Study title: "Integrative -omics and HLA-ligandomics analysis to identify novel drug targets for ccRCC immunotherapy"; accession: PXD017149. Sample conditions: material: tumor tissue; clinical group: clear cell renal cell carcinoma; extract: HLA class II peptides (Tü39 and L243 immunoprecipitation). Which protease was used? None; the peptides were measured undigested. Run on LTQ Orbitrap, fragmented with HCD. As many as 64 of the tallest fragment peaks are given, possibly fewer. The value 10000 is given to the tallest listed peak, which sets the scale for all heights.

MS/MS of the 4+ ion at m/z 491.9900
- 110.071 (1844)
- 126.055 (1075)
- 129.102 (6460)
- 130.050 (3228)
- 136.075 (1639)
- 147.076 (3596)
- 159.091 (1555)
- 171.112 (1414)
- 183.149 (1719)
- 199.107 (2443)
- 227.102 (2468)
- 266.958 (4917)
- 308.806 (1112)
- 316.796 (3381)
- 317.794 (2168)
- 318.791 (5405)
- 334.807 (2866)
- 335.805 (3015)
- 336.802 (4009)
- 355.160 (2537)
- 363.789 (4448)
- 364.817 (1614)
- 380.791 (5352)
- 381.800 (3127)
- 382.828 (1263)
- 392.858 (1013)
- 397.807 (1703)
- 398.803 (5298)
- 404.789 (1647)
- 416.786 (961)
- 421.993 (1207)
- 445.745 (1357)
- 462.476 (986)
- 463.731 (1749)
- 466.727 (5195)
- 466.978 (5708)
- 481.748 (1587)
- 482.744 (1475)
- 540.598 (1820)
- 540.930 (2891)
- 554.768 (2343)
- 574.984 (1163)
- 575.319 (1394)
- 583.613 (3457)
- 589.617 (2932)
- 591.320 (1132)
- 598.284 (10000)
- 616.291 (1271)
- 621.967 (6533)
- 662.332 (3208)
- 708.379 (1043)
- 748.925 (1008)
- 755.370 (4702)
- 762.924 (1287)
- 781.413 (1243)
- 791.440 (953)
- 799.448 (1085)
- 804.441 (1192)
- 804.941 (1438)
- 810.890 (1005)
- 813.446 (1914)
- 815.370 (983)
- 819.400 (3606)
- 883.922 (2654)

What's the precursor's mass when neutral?
1963.931 Da, which is the difference m/z − 1.00728 multiplied by 4.

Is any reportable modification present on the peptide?
No modification to report.

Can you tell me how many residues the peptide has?
Peptide length = 16 residues.

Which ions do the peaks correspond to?
815.370 y7; 554.768 y9²⁺; 598.284 y10²⁺; 662.332 y11²⁺; 755.370 y12²⁺; 819.400 y13²⁺; 883.922 y14²⁺; 589.617 y14³⁺; 621.967 y15³⁺; 466.727 y15⁴⁺; 199.107 b2; 810.890 y13-NH3²⁺; 171.112 a2; 355.160 internal PEQ; 110.071 imm. H; 136.075 imm. Y; 159.091 imm. W; 466.978 y15⁴⁺ iso1

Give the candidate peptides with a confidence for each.
TPEQWKSHRSYSCRVT, probability 0.99